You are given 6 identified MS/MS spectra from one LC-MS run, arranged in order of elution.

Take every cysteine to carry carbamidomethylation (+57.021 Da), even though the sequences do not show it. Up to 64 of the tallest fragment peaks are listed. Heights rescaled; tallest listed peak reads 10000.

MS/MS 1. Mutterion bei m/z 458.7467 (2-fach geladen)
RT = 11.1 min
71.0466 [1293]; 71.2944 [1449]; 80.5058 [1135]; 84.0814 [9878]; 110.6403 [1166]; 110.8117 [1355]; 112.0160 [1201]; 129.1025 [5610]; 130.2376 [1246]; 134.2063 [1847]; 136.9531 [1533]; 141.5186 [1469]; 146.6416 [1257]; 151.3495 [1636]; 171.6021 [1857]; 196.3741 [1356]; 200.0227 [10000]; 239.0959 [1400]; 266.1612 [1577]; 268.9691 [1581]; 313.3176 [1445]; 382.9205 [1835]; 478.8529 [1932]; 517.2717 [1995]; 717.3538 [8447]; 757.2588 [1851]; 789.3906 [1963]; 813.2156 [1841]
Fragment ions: 517.2717 -> y5, 717.3538 -> y7 +AE, 84.0814 -> immonium K-NH3
Peptide call: KAAEEAAAR [90%]
Precursor mass error: +1.6 ppm; Explained intensity: 29%; Order not fixed by the main ion series: K1-A2, A3-E4, E5-R9

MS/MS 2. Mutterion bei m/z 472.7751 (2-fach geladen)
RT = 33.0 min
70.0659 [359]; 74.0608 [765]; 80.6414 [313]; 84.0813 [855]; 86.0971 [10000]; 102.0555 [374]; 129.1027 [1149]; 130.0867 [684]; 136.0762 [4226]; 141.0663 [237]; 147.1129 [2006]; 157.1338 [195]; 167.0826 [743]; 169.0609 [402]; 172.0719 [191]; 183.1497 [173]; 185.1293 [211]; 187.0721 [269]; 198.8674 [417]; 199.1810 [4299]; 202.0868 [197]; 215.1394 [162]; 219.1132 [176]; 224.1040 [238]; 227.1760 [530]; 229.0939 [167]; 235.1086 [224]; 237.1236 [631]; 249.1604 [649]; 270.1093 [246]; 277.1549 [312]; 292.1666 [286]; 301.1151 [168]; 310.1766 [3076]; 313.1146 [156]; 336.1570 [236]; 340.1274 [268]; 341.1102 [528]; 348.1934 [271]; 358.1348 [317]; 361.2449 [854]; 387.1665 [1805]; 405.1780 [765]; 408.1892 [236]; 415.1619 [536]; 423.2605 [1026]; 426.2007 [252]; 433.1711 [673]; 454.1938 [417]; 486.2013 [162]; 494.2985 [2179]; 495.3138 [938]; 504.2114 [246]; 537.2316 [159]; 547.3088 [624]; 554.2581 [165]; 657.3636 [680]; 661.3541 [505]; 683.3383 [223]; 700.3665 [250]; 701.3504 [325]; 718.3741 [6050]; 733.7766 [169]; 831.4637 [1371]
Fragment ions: 147.1129 -> y1 +K, 361.2449 -> y3 +LT, 547.3088 -> y5 +GE, 661.3541 -> y6 +N, 718.3741 -> y7 +G, 831.4637 -> y8 +L, 227.1760 -> b2 +LL, 129.1027 -> y1-H2O, 130.0867 -> y1-NH3, 700.3665 -> y7-H2O, 701.3504 -> y7-NH3, 199.1810 -> a2, 169.0609 -> int GE-H2O, 172.0719 -> int GN, 187.0721 -> int GE, 215.1394 -> int LT, 229.0939 -> int GNG, 301.1151 -> int NGE, 358.1348 -> int GNGE, 74.0608 -> immonium T, 84.0813 -> immonium K-NH3, 86.0971 -> immonium L/I, 102.0555 -> immonium E
Peptide call: LLGNGELTK [99%]
Precursor mass error: +1.9 ppm; Explained intensity: 56%; Order not fixed by the main ion series: G5-E6, L7-T8

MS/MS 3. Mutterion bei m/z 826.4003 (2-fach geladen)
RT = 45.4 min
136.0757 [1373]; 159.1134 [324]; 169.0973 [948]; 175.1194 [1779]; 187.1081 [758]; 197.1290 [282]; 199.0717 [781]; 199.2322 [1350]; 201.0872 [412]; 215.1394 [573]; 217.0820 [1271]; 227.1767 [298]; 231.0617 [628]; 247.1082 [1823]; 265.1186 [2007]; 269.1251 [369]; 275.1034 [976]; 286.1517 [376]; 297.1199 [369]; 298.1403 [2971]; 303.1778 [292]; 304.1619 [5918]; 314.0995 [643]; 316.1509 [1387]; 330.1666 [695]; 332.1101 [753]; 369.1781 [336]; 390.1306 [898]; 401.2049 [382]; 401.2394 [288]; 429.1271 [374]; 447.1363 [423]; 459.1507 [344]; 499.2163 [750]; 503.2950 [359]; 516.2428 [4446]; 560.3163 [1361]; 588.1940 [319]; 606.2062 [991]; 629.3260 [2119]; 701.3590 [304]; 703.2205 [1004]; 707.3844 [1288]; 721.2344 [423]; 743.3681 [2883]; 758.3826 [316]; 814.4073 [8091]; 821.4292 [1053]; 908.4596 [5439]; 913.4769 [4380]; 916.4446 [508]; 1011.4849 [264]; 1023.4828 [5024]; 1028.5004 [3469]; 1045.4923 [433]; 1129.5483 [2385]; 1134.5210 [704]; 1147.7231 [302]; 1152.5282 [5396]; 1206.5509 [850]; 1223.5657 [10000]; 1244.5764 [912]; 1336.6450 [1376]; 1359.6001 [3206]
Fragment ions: 175.1194 -> y1 +R, 303.1778 -> y2 +Q, 503.2950 -> y4 +SL, 560.3163 -> y5 +G, 707.3844 -> y6 +F, 821.4292 -> y7 +N, 908.4596 -> y8 +S, 1023.4828 -> y9 +D, 1152.5282 -> y10 +E, 1223.5657 -> y11 +A, 1336.6450 -> y12 +I, 187.1081 -> b2 +VS, 316.1509 -> b3 +E, 286.1517 -> y2-NH3, 1134.5210 -> y10-H2O, 1206.5509 -> y11-NH3, 169.0973 -> b2-H2O, 298.1403 -> b3-H2O, 159.1134 -> a2, 199.0717 -> int SE-H2O, 201.0872 -> int AE, 217.0820 -> int SE, 314.0995 -> int EDS-H2O, 330.1666 -> int SEI, 332.1101 -> int EDS, 401.2049 -> int SEIA
Peptide call: VSEIAEDSNFGSLQR [99%]
Precursor mass error: +0.7 ppm; Explained intensity: 45%; Order not fixed by the main ion series: V1-S2, S12-L13
Looks chimeric with: EYDDTDVANLPDER, charge 2, m/z 826.36; its peaks: 304.1619 -> y2, 516.2428 -> y4, 629.3260 -> y5, 743.3681 -> y6, 814.4073 -> y7, 913.4769 -> y8, 1028.5004 -> y9, 1129.5483 -> y10, 1244.5764 -> y11, 1359.6001 -> y12

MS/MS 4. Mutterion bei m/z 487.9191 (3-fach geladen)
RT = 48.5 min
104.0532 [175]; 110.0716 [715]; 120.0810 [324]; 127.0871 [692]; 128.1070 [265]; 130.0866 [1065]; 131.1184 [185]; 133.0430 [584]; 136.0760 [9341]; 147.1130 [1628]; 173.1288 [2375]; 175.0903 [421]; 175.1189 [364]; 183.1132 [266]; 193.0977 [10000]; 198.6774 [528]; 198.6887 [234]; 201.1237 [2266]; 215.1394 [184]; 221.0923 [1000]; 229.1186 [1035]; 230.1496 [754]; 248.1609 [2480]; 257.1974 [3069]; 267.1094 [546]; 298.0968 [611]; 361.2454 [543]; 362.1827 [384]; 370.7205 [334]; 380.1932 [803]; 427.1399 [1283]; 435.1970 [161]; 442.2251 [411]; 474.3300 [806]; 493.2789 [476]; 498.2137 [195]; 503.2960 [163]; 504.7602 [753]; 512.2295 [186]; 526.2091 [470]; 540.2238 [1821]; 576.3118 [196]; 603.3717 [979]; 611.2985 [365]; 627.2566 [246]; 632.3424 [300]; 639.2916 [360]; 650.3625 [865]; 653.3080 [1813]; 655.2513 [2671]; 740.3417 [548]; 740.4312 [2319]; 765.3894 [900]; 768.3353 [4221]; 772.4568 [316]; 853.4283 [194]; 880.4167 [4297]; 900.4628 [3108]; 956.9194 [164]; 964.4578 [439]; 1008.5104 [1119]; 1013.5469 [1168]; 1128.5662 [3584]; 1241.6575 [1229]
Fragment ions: 147.1130 -> y1 +K, 248.1609 -> y2 +T, 361.2454 -> y3 +I, 474.3300 -> y4 +I, 603.3717 -> y5 +E, 740.4312 -> y6 +H, 370.7205 -> y6++, 900.4628 -> y7 +C, 1013.5469 -> y8 +L, 1128.5662 -> y9 +D, 1241.6575 -> y10 +I, 221.0923 -> b2 +GY, 130.0866 -> y1-NH3, 230.1496 -> y2-H2O, 442.2251 -> y7-NH3++, 193.0977 -> a2, 215.1394 -> int IT, 229.1186 -> int ID, 267.1094 -> int HE, 298.0968 -> int CH, 362.1827 -> int HEI-H2O, 380.1932 -> int HEI, 427.1399 -> int CHE, 493.2789 -> int HEII, 526.2091 -> int DLCH, 540.2238 -> int LCHE, 110.0716 -> immonium H, 133.0430 -> immonium C(cam), 136.0760 -> immonium Y
Peptide call: GYIDLCHEIITK [99%]
Precursor mass error: +1.4 ppm; Explained intensity: 61%; Order not fixed by the main ion series: G1-Y2
Looks chimeric with: SIAALKDDFNTLR, charge 3, m/z 488.60; its peaks: 175.1189 -> y1, 201.1237 -> b2, 503.2960 -> y4, 650.3625 -> y5, 765.3894 -> y6, 880.4167 -> y7, 1008.5104 -> y8

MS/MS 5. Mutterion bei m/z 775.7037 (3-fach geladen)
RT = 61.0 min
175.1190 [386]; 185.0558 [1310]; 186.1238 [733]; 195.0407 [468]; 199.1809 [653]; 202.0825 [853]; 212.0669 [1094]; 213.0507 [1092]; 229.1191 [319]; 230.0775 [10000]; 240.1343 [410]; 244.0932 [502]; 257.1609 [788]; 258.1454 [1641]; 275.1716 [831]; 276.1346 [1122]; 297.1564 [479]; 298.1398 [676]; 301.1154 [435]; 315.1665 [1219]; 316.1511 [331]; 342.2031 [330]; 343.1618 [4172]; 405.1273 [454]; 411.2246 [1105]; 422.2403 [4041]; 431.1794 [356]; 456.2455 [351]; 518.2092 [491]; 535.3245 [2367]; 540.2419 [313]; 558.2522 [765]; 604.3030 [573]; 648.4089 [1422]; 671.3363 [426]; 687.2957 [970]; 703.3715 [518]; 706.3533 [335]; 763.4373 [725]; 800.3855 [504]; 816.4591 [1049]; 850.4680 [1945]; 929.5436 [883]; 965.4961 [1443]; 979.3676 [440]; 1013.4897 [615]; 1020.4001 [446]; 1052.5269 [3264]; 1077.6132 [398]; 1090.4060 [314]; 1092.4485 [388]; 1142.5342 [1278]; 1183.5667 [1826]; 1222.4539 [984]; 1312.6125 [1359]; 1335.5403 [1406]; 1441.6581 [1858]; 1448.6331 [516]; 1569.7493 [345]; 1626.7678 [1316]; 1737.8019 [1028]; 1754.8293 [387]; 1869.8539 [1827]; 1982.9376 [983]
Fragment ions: 275.1716 -> y2 +QK, 422.2403 -> y3 +F, 535.3245 -> y4 +I, 648.4089 -> y5 +I, 763.4373 -> y6 +D, 850.4680 -> y7 +S, 965.4961 -> y8 +D, 1052.5269 -> y9 +S, 1183.5667 -> y10 +M, 1312.6125 -> y11 +E, 1441.6581 -> y12 +E, 1569.7493 -> y13 +K, 1626.7678 -> y14 +G, 1754.8293 -> y15 +Q, 1869.8539 -> y16 +D, 1982.9376 -> y17 +I, 230.0775 -> b2 +DN, 343.1618 -> b3 +L, 456.2455 -> b4 +I, 1013.4897 -> b9, 1142.5342 -> b10 +E, 257.1609 -> y2-H2O, 258.1454 -> y2-NH3, 1737.8019 -> y15-NH3, 212.0669 -> b2-H2O, 213.0507 -> b2-NH3, 202.0825 -> a2, 315.1665 -> a3, 186.1238 -> int GK, 229.1191 -> int ID, 244.0932 -> int DQ, 276.1346 -> int FQ, 298.1398 -> int SDI-H2O, 301.1154 -> int DQG, 316.1511 -> int SDI, 342.2031 -> int LID, 405.1273 -> int SDSD, 431.1794 -> int DSDI
Peptide call: DNLIDQGKEEMSDSDIIFQK [99%]
Precursor mass error: +2.2 ppm; Explained intensity: 77%; Order not fixed by the main ion series: D1-N2, Q19-K20
Looks chimeric with: TAADNFILVSNLDR, charge 2, m/z 774.91; its peaks: 175.1190 -> y1, 604.3030 -> y5, 703.3715 -> y6, 816.4591 -> y7, 929.5436 -> y8

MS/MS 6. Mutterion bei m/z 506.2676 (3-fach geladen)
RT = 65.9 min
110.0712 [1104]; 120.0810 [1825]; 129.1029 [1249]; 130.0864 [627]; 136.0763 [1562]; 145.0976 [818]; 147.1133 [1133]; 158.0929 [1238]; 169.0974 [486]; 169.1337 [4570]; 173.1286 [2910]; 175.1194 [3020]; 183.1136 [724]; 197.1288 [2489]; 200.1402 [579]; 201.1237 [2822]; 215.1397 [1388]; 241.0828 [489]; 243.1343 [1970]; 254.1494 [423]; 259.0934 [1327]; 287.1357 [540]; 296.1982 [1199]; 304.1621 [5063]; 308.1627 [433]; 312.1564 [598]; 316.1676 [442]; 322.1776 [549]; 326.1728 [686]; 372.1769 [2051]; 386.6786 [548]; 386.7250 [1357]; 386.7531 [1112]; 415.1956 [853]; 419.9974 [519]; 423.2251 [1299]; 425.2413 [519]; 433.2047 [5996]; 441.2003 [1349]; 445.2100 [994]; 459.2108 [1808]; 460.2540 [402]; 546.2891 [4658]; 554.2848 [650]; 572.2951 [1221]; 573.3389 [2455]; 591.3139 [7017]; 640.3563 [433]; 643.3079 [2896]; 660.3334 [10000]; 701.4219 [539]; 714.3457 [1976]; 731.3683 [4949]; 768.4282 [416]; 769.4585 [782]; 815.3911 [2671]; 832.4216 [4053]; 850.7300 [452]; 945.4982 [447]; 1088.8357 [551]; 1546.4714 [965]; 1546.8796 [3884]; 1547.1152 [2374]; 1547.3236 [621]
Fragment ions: 175.1194 -> y1 +R, 304.1621 -> y2 +E, 433.2047 -> y3 +E, 546.2891 -> y4 +I, 660.3334 -> y5 +N, 731.3683 -> y6 +A, 832.4216 -> y7 +T, 945.4982 -> y8 +I, 201.1237 -> b2 +LS, 572.2951 -> b5 +LEE, 158.0929 -> y1-NH3, 287.1357 -> y2-NH3, 415.1956 -> y3-H2O, 643.3079 -> y5-NH3, 714.3457 -> y6-NH3, 815.3911 -> y7-NH3, 183.1136 -> b2-H2O, 296.1982 -> b3-H2O, 425.2413 -> b4-H2O, 554.2848 -> b5-H2O, 173.1286 -> a2, 197.1288 -> int IT-H2O, 215.1397 -> int IT, 241.0828 -> int EE-H2O, 243.1343 -> int LE, 259.0934 -> int EE, 372.1769 -> int LEE, 459.2108 -> int SLEE
Peptide call: LSLEEITANIEER [99%]
Precursor mass error: +1.9 ppm; Explained intensity: 61%; Order not fixed by the main ion series: L1-S2, L3-E5

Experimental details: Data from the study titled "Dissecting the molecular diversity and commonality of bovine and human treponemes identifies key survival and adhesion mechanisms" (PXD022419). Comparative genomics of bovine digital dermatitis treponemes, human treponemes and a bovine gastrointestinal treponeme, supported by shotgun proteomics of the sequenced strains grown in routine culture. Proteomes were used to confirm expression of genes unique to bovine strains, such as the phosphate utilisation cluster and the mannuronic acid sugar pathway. Conditions of this sample: organism: Treponema phagedenis; material: cell pellet. enzyme=trypsin. The instrument used was Q Exactive.